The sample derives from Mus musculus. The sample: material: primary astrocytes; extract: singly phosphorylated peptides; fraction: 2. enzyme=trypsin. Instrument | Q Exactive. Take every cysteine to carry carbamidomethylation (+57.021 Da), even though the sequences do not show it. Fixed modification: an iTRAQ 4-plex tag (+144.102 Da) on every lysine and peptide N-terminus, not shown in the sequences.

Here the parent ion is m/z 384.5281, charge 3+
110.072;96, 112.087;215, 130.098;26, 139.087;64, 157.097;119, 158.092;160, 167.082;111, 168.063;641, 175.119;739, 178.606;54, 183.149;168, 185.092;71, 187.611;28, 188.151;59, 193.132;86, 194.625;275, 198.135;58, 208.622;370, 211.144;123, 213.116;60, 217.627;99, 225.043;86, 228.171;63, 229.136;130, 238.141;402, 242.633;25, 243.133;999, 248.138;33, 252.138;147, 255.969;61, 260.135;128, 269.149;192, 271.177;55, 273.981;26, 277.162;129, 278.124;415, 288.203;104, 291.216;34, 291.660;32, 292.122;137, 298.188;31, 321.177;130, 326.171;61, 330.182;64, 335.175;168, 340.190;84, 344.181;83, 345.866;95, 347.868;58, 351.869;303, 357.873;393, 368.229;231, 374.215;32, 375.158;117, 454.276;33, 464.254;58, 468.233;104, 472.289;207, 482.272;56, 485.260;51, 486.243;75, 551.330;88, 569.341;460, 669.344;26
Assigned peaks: 175.12 (y(1)) | 288.20 (y(2)) | 193.13 (y(3)^2) | 472.29 (y(4)) | 569.34 (y(5)) | 260.14 (b(1)) | 208.62 (b(2)^2) | 292.12 (b(3)^2) | 158.09 (y(1)-17) | 271.18 (y(2)-17) | 368.23 (y(3)-17) | 454.28 (y(4)-18) | 551.33 (y(5)-18) | 485.26 (b(3)-98) | 243.13 (b(3)-98^2) | 291.66 (b(4)-98^2) | 669.34 (b(5)-98) | 335.18 (b(5)-98^2) | 375.16 (b(5)-18^2) | 351.87 (p-98^3) | 157.10 (int PS-28) | 167.08 (int PS-18) | 183.15 (int PL-28) | 185.09 (int PS) | 211.14 (int PL) | 112.09 (Imm-R-17)
Putative peptide: DRS[+79.9663]PSPLR
Confidence: 99%
Alternatives: none found
Mods: phosphorylation on S3
Formula: C42[13C]3H79N15[15N]O17P
Intensity explained: 54%
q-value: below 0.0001
Species: Mus musculus